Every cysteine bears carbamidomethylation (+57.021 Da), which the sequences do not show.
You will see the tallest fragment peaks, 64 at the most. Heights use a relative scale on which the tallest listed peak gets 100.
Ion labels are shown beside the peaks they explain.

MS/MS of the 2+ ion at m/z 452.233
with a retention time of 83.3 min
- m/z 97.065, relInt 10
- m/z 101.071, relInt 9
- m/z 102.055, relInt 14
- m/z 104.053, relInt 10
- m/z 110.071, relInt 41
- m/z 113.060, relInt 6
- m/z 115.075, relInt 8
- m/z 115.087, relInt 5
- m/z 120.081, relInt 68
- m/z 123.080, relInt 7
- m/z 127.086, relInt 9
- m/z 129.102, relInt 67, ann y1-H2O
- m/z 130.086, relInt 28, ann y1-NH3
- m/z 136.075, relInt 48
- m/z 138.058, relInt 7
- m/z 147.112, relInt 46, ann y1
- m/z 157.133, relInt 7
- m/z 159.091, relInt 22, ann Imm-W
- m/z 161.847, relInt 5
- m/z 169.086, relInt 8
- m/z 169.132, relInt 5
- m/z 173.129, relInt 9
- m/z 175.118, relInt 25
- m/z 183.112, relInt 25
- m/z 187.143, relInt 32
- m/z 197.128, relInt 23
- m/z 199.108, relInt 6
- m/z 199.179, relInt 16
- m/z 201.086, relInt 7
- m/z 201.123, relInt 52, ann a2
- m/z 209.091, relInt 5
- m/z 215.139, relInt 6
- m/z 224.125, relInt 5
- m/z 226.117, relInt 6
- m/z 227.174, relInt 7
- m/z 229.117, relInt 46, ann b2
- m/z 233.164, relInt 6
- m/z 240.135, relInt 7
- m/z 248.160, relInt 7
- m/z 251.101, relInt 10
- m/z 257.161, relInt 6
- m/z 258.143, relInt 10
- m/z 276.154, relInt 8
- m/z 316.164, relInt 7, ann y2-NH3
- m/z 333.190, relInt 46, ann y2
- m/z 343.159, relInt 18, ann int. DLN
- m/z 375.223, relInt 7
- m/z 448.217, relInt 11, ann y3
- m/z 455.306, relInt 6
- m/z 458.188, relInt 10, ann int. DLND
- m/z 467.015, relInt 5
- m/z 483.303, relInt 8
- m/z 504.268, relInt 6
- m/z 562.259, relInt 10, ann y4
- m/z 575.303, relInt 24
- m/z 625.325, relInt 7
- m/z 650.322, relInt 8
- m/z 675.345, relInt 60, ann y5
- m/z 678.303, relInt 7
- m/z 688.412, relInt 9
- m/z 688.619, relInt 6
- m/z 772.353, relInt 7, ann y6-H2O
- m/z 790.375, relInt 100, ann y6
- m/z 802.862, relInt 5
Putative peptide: IDLNDWK - confident
Monoisotopic mass: 902.4498 Da
Cleavages seen: 6 of 6
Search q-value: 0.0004
From protein: E3 ubiquitin-protein ligase SMURF1 (Smurf1, Q9CUN6)
Precursor neutral mass: 902.451 Da
Order not shown by the fragments: none

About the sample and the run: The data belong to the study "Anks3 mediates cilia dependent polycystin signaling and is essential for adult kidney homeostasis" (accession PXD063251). Sample from Mus musculus. Sample conditions: strain: Pkd1 flox/flox; Pax8rtTA; TetOCre; material: primary kidney cell culture; extract: anti-Anks3 immunoprecipitate, 75 kDa gel band. Proteins were digested with trypsin. Data acquired on Q Exactive Plus.